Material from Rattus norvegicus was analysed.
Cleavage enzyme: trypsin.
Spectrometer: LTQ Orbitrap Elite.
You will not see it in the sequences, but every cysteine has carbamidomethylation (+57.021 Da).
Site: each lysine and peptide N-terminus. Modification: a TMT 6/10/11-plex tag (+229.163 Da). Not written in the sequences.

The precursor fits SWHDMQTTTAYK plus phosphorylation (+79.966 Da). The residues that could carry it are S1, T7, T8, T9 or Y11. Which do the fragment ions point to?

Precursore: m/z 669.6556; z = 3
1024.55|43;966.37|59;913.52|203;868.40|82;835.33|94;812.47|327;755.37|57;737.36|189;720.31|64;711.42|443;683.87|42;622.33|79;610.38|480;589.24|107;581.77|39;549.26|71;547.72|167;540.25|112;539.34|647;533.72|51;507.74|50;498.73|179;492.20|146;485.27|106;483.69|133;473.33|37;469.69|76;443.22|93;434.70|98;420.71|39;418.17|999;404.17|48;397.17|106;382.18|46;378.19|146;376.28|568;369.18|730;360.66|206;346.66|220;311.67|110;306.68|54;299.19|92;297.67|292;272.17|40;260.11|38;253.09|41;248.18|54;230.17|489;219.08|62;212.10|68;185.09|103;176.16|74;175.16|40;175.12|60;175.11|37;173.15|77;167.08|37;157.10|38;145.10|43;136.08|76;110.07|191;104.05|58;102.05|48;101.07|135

The modified site is S1, giving S[Phospho]WHDMQTTTAYK. b3 2+ at 360.66, b4 2+ at 418.17 and y6 at 913.52 will fit S1 but will not fit T7. Fits S1, not T8: b3 2+ at 360.66, b4 2+ at 418.17 and y5 at 812.47. Agreement with b4 2+ at 418.17, y4 at 711.42 and y5 at 812.47 is found for S1 but not for T9.

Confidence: 99%
Peak assignments: 101.07 = imm Q | 104.05 = imm M | 110.07 = imm H | 136.08 = imm Y | 230.17 = whole tag | 253.09 = internal-HD | 260.11 = internal-MQ | 311.67 = b3-H3PO4 2+ | 360.66 = b3 2+ | 369.18 = b4-H3PO4 2+ | 376.28 = y1 | 397.17 = b1 | 418.17 = b4 2+ | 434.70 = b5-H3PO4 2+ | 483.69 = b5 2+ | 485.27 = b2-H3PO4 | 498.73 = b6-H3PO4 2+ | 539.34 = y2 | 547.72 = b6 2+ | 549.26 = b7-H3PO4 2+ | 589.24 = b7-H2O 2+ | 610.38 = y3 | 622.33 = b3-H3PO4 | 711.42 = y4 | 720.31 = b3 | 737.36 = b4-H3PO4 | 812.47 = y5 | 835.33 = b4 | 868.40 = b5-H3PO4 | 913.52 = y6 | 966.37 = b5 | 1024.55 = y7-NH3